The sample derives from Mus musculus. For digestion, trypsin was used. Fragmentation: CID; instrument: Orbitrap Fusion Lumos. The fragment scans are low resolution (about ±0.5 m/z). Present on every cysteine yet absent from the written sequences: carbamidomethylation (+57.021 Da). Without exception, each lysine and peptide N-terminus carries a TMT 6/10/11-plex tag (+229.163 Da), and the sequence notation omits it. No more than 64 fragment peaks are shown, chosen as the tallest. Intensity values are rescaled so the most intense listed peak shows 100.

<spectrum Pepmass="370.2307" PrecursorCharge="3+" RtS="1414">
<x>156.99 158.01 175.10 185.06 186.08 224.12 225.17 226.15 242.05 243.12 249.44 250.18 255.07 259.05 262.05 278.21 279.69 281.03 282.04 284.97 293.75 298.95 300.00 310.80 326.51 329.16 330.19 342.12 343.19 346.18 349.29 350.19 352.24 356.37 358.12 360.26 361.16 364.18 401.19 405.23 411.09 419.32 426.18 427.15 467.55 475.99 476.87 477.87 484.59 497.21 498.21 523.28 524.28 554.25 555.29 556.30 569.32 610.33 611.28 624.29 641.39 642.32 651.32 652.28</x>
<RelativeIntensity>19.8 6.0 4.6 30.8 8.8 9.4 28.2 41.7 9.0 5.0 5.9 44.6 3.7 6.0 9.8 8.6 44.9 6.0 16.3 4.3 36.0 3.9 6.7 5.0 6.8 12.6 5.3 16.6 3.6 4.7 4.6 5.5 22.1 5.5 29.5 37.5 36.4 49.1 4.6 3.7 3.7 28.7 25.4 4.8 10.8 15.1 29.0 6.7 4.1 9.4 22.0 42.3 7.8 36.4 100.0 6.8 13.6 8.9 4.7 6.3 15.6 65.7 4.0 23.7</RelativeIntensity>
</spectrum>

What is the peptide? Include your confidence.
LRSPPGPR [99%]

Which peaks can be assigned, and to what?
175.10 = y1; 250.18 = b2^2+; 262.05 = y5^2+; 293.75 = b3^2+; 329.16 = y3; 342.12 = b4^2+; 364.18 = parent-H2O^3+; 419.32 = b6^2+; 426.18 = y4; 427.15 = y4 iso1; 523.28 = y5; 524.28 = y5 iso1; 569.32 = b3-NH3; 610.33 = y6; 611.28 = y6 iso1

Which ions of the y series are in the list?
y1, y3, y4, y5 and y6.

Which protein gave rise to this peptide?
Laminin subunit alpha-5 (Lama5, Q61001), residues 2221 to 2228 (shared; other genes: 1).

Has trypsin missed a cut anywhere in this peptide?
The enzyme failed to cut after R2, giving a count of 1.